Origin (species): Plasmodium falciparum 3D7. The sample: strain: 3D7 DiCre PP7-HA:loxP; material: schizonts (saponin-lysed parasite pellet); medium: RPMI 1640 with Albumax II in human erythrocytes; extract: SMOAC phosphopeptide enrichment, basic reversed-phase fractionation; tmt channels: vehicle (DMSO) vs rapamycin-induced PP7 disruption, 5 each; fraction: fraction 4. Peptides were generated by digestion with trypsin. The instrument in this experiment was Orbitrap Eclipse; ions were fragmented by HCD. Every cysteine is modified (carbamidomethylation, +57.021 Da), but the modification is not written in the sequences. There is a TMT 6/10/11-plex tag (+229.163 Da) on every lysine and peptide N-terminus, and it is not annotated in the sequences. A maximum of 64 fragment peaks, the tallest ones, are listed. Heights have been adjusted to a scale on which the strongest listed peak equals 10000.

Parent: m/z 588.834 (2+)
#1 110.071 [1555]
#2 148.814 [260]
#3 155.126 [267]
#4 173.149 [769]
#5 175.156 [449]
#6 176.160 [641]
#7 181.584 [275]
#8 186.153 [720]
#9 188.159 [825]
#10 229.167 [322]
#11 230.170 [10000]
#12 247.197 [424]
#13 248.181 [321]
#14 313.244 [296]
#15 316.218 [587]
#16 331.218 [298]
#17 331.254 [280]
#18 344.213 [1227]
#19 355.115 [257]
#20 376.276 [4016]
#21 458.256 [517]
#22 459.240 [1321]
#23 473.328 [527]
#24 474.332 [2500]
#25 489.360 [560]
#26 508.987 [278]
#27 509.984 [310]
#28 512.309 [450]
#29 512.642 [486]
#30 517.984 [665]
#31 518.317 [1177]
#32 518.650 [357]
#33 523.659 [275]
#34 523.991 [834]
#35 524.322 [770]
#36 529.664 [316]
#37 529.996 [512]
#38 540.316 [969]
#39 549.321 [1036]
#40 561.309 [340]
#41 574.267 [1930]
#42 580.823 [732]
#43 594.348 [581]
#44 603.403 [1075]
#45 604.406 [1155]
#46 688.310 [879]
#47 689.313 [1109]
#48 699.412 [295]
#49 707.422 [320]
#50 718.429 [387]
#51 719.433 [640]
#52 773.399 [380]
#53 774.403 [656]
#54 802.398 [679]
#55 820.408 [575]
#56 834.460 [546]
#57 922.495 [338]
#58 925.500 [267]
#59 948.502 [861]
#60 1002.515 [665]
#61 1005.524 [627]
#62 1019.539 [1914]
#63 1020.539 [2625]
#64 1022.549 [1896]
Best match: GGDDNIK (confidence 0.98)
Intensity explained: 37%
Cleavages seen: 5 of 6
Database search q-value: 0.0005
Protein: Exonuclease 1 (PF3D7_0725000, Q8IBK1)
Protein positions: 495-501
Order not fixed by the main ion series: G1-G2
Peak assignments: cleaved tag (230.170) | a2 (316.218) | b2 (344.213) | y1 (376.276) | b3 (459.240) | y2 (489.360) | b4 (574.267) | y3 (603.403) | b5 (688.310) | y4 (718.429)